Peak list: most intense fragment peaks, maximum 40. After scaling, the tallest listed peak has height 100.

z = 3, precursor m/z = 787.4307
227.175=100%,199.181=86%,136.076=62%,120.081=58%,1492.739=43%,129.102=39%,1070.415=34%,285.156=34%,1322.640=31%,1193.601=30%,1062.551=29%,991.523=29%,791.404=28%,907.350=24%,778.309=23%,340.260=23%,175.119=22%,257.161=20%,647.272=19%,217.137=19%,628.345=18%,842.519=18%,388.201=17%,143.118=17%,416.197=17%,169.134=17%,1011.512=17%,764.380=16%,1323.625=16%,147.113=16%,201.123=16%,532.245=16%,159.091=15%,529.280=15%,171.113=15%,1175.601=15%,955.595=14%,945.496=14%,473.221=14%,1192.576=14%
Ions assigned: 147.113 is y1 +K, 628.345 is y6, 791.404 is y7 +Y, 991.523 is y9 +TV, 1062.551 is y10 +A, 1193.601 is y11 +M, 1322.640 is y12 +E, 1492.739 is y14 +GL, 945.496 is y19++, 227.175 is b2 +LL, 340.260 is b3 +I, 129.102 is y1-H2O, 1175.601 is y11-H2O, 199.181 is a2, 143.118 is internal GI-CO, 171.113 is internal GI, 201.123 is internal TV, 285.156 is internal GGGI, 136.076 is Y immonium
Peptide: LLIMGGGIIGLEMATVYHSLGSK - very high, 99%
Error: +2.5 ppm; Matched intensity: 60%; Backbone bonds with an ion: 11 of 22; Protein's organism: Vibrio cholerae; Precursor neutral mass: 2359.270 Da

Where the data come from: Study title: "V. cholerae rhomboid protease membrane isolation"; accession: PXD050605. Sample from Vibrio cholerae O1 biovar El Tor str. N16961. Sample details: strain: N16961; material: membrane fraction; fraction: gel band 10. Proteolysis was carried out with trypsin. MS used: Orbitrap Fusion Lumos.